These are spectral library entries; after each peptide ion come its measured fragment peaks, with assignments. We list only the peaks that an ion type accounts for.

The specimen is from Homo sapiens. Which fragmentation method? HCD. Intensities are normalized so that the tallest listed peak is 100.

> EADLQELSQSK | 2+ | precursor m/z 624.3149
<pre>
691.367;100.0 (y(6))
449.238;86.5 (y(4))
802.401;76.8 (y(7)-NH3)
819.427;76.8 (y(7))
298.105;58.3 (b(3)-H2O)
562.323;55.6 (y(5))
316.116;43.1 (b(3))
1047.539;41.3 (y(9))
173.093;34.8 (a(2))
234.146;33.6 (y(2))
932.510;32.8 (y(8))
183.078;31.3 (b(2)-H2O)
201.125;23.4 (internal LS)
411.192;22.8 (b(4)-H2O)
673.354;22.0 (y(6)-H2O)
129.103;20.5 (y(1)-H2O)
801.410;20.0 (y(7)-H2O)
401.210;18.2 (y(7)-H2O²⁺)
147.114;17.6 (y(1))
258.110;16.6 (internal QE)
216.099;15.0 (internal SQ)
362.207;14.6 (y(3))
668.295;14.0 (b(6)-H2O)
539.248;12.6 (b(5)-H2O)
201.088;11.0 (b(2))
229.120;9.5 (internal DL)
130.087;9.4 (y(1)-NH3)
345.178;8.2 (y(3)-NH3)
344.195;6.1 (y(3)-H2O)
371.193;5.8 (internal LQE)
242.152;5.8 (internal LQ)
187.072;5.3 (internal AD)
432.215;4.3 (y(4)-NH3)
431.230;4.2 (y(4)-H2O)
544.316;3.8 (y(5)-H2O)
159.077;3.4 (internal AD-CO)
216.135;3.0 (y(2)-H2O)
</pre>
Chance of being right: 99%